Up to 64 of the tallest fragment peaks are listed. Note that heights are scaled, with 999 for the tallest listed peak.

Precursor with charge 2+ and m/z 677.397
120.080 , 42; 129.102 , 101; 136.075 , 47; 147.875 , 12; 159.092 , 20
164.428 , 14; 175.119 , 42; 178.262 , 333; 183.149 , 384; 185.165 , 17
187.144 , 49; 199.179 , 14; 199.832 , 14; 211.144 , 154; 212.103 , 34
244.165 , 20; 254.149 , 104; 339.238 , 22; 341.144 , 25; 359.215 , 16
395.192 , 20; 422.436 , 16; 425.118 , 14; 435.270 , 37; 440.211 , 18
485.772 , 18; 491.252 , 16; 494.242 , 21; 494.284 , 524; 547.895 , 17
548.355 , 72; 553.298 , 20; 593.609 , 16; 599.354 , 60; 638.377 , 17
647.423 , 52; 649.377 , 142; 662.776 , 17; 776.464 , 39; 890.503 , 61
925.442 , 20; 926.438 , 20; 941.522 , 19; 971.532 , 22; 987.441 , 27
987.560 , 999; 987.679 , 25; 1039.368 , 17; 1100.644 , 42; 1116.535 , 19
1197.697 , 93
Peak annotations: 120.080 [Imm-F], 129.102 [a(2)], 175.119 [y(1)], 183.149 [PI-28 internal], 211.144 [PI internal], 212.103 [PN internal], 254.149 [b(3)], 341.144 [PNE internal], 435.270 [y(3)], 440.211 [PNEV internal], 485.772 [y(8)-17^2], 494.284 [y(8)^2], 548.355 [y(4)], 553.298 [PNEVI internal], 599.354 [y(10)^2], 647.423 [y(5)], 776.464 [y(6)], 890.503 [y(7)], 987.560 [y(8)], 1100.644 [y(9)], 1197.697 [y(10)]
Suggested sequence: GVPIPNEVIFIR - almost certain, 99%
Modifications: none
Theoretical neutral mass: 1352.7816 Da
Intensity explained: 74%
Precursor neutral mass: 1352.779 Da

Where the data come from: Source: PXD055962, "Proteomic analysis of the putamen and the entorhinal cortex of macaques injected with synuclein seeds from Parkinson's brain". Baboons were injected in the striatum with small or large alpha-synuclein proteopathic seeds purified from Parkinson's disease brains to study prion-like spreading in primates. Proteomics of the putamen (local) and entorhinal cortex (distant) was performed to assess temporal and spatial responses to seed injection. Recorded for this sample: organism: Papio (baboon). Cleaved with trypsin. How were the spectra acquired? On Orbitrap Fusion Lumos, using HCD.